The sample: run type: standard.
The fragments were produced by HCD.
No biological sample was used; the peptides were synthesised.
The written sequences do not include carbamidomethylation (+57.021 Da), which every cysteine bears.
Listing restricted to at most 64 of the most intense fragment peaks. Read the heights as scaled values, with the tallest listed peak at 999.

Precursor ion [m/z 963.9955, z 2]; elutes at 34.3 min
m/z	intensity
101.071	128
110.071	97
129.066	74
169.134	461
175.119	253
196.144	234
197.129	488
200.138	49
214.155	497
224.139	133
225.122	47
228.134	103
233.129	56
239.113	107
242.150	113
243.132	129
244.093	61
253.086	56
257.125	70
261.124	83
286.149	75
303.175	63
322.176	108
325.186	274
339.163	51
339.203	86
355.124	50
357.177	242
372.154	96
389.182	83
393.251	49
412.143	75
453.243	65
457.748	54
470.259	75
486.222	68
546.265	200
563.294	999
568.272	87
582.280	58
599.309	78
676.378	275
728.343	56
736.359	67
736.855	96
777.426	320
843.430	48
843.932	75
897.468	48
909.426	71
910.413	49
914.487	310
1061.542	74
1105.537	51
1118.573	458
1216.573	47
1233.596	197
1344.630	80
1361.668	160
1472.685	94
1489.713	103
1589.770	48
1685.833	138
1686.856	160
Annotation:
mz,ion
175.119,y1
303.175,y2
563.294,y4
676.378,y5
777.426,y6
914.487,y7
1061.542,y8
1118.573,y9
1233.596,y10
1361.668,y11
1489.713,y12
1685.833,y14
843.430,y14++
242.150,b2
339.203,b3
286.149,y2-NH3
546.265,y4-NH3
897.468,y7-NH3
1216.573,y10-NH3
1344.630,y11-NH3
1472.685,y12-NH3
736.359,y12-H2O++
736.855,y12-NH3++
224.139,b2-H2O
225.122,b2-NH3
322.176,b3-NH3
101.071,a1
214.155,a2
169.134,int PV-CO
197.129,int PV
200.138,int VQ-CO
228.134,int VQ
233.129,int PY-CO
239.113,int HT
244.093,int QD
257.125,int QQ
261.124,int PY
325.186,int PVQ
372.154,int QQD
389.182,int PYQ
453.243,int PVQQ
568.272,int PVQQD
110.071,imm. H
843.932,y14++ M+1
Assignment: QLPVQQDGFHTLPYQR
Certainty: confident
Close rivals: none found
Formula: C87H131N25O25
Mass error: +0.9 ppm
Share of listed intensity explained: 81%
Bonds covered: 13 of 15